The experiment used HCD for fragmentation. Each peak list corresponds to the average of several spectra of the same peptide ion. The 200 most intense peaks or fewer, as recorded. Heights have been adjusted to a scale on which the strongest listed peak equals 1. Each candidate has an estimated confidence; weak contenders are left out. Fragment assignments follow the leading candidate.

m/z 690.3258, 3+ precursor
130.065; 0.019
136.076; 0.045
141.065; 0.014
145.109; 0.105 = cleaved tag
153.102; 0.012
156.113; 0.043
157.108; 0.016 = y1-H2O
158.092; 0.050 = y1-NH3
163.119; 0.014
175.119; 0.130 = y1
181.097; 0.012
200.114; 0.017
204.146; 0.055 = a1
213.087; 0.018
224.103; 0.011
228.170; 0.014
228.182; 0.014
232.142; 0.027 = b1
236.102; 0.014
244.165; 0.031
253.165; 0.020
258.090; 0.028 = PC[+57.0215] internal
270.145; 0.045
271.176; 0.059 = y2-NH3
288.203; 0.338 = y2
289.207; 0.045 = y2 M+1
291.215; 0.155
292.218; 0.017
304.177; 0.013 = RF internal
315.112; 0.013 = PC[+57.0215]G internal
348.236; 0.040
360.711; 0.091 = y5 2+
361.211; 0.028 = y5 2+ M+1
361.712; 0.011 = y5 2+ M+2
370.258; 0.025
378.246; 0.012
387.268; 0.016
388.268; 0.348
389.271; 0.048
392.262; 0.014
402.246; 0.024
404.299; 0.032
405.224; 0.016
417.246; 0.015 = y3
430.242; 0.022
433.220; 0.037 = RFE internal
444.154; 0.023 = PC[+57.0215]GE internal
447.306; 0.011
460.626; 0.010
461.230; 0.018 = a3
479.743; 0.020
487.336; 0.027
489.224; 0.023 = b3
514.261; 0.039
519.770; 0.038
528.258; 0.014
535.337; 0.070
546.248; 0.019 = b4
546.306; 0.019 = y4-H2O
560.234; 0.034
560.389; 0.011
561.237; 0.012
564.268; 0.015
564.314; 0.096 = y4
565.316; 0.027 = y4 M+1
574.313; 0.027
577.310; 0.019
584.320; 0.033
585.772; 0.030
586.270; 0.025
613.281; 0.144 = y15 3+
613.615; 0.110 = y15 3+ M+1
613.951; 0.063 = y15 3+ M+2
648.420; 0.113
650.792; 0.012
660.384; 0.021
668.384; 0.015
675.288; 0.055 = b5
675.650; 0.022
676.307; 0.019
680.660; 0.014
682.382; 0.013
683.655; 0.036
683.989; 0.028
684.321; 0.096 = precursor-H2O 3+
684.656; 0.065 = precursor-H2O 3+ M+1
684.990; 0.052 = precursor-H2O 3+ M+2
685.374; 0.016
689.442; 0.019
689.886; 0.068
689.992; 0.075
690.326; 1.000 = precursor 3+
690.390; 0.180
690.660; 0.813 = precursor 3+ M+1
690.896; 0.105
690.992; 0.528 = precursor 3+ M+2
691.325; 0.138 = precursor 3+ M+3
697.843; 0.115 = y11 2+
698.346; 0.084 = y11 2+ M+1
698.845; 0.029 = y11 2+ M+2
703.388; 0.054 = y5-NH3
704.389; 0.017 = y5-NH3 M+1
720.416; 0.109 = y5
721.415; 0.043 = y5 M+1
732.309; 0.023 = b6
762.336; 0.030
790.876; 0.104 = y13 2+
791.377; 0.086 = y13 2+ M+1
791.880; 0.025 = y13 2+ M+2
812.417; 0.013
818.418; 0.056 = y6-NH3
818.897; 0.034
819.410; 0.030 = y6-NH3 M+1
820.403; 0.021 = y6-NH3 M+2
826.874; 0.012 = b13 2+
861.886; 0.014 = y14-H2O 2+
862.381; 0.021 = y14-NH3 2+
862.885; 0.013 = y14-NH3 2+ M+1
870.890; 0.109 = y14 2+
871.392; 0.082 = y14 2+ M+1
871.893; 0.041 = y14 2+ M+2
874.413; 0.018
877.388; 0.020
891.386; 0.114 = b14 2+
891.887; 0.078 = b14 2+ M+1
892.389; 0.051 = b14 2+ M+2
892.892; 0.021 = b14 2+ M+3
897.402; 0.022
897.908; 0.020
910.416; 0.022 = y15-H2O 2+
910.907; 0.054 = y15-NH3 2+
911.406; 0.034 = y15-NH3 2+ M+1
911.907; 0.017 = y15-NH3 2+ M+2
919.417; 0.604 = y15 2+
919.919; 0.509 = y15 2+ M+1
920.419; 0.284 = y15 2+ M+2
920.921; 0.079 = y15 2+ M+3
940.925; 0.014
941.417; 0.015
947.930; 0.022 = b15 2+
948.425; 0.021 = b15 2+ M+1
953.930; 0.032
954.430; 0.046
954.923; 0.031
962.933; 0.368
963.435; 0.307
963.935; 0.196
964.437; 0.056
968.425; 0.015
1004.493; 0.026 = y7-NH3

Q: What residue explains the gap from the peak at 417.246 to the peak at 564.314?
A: gap=147.068; residue=phenylalanine (F); residue mass=147.068

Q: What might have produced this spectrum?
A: [+144.1021]-SPC[+57.0215]GEGTNTWDRFELR (99%)